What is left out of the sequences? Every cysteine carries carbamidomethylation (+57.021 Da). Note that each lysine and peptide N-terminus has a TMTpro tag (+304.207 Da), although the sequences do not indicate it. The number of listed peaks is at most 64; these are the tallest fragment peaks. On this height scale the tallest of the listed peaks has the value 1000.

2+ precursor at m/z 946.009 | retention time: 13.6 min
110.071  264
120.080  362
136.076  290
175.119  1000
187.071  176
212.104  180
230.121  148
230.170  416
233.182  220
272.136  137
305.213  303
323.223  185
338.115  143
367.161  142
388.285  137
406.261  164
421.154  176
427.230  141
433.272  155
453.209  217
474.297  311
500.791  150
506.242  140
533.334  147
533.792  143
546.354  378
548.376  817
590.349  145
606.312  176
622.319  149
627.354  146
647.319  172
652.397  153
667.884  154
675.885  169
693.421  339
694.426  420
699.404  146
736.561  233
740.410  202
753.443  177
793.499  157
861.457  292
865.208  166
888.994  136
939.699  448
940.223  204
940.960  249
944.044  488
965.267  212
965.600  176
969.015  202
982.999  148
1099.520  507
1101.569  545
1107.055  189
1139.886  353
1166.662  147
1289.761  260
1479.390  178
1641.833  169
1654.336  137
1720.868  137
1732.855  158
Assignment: QLFVPYCILYDR
Chance of being right: 0.99
Could also be: none close
Modifications: only the fixed ones
Formula: C83[13C]7H136N18[15N]2O22S
Theoretical neutral mass: 1890.0034 Da
From protein: FAD synthase (FLAD1, Q8NFF5)
Protein positions: 531-542
Organism: Homo sapiens
Measured neutral mass: 1890.003 Da
Stretches of unproven order: P5-L9, Y10-D11
Peak annotations:
y1 +R	175.12
y3 +YD	453.21
y8	1099.52
b1 +Q	433.27
b2 +L	546.35
b3 +F	693.42
y2-18	272.14
int PYC	421.15
int PYCIL	647.32
imm(F)	120.08
imm(Y)	136.08
cleaved tag	305.21

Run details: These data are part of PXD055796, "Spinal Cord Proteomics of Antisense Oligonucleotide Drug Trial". The biological material was derived from Homo sapiens. Recorded for this sample: run type: fraction series; material: spinal cord tissue; extract: high-pH reversed-phase peptide fraction; fraction: 23. Digested with trypsin. Spectra were recorded on Orbitrap Astral using HCD fragmentation.